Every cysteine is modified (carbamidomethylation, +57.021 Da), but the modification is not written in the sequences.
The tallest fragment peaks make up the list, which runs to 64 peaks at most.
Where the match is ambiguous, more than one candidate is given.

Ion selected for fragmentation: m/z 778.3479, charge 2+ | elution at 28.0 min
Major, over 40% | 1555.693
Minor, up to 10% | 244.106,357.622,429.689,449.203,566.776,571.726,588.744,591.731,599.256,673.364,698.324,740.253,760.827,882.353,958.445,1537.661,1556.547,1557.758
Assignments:
599.256,y4
698.324,y5 +V
429.689,b7^2+
1555.693,precursor
Peptide: ARWEEGEVYTCR
Probability correct: 0.60
Neutral mass: 1554.681 Da

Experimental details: Protease: trypsin. MS used: timsTOF Pro.